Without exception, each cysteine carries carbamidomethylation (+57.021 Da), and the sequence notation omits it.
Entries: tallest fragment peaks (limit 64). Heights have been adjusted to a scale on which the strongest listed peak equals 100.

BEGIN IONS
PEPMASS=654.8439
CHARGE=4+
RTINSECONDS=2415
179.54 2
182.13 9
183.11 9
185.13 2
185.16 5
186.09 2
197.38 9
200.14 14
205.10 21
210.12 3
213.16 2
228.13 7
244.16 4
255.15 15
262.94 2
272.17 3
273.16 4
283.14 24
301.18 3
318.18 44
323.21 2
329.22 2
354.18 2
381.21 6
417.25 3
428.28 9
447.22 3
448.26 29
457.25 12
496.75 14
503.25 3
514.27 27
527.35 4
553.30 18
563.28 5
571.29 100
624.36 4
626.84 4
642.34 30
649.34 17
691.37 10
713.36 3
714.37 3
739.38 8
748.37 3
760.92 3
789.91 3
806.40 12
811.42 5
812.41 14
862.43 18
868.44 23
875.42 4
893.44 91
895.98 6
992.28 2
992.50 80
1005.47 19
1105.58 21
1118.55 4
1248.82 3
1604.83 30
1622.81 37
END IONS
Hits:
1. SLKVVAENNLSHDLTPANAAGGGGAPR | very likely
Mods: none; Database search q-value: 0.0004; Protein: Protein phosphatase PP2A regulatory subunit B (SMACR_04241, A0A8S8ZUE0)
Peak labels: 183.11 b(2)-H2O, 186.09 int. AGG, 255.15 y(2)-NH3, 272.17 y(2), 283.14 int. PAN, 329.22 b(3), 354.18 int. PANA, 428.28 b(4), 457.25 y(5), 514.27 y(6), 527.35 b(5), 571.29 y(7), 642.34 y(8), 713.36 y(9), 760.92 b(14)²⁺, 811.42 b(15)²⁺, 1604.83 b(15)-NH3
Apparently also in the isolation window: GFIVSDKDFGPK (2+), giving 205.10 b(2), 244.16 y(2), 301.18 y(3), 318.18 b(3), 417.25 b(4), 448.26 y(4), 563.28 y(5), 691.37 y(6), 806.40 y(7), 862.43 b(8), 893.44 y(8), 992.50 y(9), 1105.58 y(10)

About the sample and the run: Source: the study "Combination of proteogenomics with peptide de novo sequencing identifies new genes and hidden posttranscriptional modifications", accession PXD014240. Sample organism: Sordaria macrospora. The sample: strain: R19027 (wild type); genotype: wild type; genome: PRJNA391581; material: mycelium; time: 7 days; medium: BMM liquid medium; method: trypsin digestion, pH 8. Proteolysis was carried out with trypsin.